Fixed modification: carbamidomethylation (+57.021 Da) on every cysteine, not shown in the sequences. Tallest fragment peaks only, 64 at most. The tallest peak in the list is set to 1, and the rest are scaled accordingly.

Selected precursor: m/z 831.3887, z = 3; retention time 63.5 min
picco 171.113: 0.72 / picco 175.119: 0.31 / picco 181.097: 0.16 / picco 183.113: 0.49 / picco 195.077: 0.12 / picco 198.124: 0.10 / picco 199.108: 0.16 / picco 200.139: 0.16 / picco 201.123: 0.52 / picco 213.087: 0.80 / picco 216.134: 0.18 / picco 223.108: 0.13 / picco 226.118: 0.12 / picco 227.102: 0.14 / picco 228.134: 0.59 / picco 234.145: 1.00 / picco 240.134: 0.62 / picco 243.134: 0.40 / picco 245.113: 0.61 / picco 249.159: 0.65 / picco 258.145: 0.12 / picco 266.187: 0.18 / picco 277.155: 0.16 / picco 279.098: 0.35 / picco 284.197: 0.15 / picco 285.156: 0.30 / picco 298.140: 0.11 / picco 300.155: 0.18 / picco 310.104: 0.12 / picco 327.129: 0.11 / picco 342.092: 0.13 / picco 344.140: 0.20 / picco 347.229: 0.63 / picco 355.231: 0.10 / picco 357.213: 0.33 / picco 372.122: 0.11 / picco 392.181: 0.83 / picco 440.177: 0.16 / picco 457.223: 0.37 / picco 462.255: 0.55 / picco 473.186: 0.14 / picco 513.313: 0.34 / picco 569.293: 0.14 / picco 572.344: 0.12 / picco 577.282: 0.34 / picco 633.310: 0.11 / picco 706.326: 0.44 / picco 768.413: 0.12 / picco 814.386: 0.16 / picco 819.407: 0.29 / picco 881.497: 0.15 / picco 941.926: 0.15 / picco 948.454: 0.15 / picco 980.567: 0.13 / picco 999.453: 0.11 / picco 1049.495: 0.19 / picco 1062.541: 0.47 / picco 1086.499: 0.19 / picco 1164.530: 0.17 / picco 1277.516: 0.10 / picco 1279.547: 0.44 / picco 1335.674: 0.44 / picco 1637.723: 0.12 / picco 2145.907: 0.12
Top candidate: LGLNPDSGTTEKDDTELEDDLSK
Estimated probability: 0.99
Monoisotopic mass: 2491.1450 Da; Precursor error: -0.3 ppm; Share of listed intensity explained: 35%; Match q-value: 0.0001; Order taken from the database: L1-G2, N4-P5, S7-T9, T10-K12, S22-K23
What each peak is: b2 at 171.11, y2-18 at 216.13, y2 at 234.15, b3-18 at 266.19, b3 at 284.20, internal GLN at 285.16, internal NPD at 327.13, y3 at 347.23, y4 at 462.26, internal LEDD at 473.19, y5 at 577.28, y6 at 706.33, y7 at 819.41, y17^2 at 941.93, y8 at 948.45, y18^2 at 999.45, y9 at 1049.50, y10 at 1164.53, y11 at 1279.55, y14 at 1637.72, b20 at 2145.91

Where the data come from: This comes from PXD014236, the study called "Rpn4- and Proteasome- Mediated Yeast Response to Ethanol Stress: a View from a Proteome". Derived from Saccharomyces cerevisiae. Conditions of this sample: medium: YPD. Digestion: trypsin. Which instrument? Q Exactive HF.